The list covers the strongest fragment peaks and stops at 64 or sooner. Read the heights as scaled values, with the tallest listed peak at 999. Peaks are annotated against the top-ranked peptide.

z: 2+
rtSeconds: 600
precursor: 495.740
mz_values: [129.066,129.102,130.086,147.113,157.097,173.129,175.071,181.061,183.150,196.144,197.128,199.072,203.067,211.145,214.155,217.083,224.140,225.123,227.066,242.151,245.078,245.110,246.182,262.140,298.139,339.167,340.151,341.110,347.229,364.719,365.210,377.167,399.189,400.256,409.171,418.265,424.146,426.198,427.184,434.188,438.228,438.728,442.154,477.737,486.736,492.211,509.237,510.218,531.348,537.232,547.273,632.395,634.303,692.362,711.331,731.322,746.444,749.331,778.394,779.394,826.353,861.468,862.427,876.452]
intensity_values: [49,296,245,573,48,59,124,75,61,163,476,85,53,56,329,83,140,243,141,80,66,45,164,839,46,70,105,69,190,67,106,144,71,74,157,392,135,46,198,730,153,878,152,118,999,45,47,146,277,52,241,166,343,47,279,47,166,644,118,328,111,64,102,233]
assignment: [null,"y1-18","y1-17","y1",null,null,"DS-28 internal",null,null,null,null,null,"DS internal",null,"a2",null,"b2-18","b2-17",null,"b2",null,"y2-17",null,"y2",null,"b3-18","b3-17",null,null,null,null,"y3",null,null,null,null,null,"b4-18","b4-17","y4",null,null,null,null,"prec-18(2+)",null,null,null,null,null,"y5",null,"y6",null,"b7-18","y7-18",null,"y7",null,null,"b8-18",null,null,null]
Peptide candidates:
  QLDSLGN[Deamidated]DK, 0.99
Mods: deamidation on N7; Monoisotopic mass: 989.4666 Da; Matched intensity: 54%; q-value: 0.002; Precursor neutral mass: 989.465 Da; Order not fixed by the main ion series: Q1-L2

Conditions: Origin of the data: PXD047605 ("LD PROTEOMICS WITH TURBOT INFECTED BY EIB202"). The material is from Scophthalmus maximus. The sample: material: liver lipid droplets; time: 48 hours post-injection; treatment: PBS injection (control). Proteolytic enzyme: trypsin. The mass spectrometer used was Q Exactive HF, with HCD as the fragmentation method.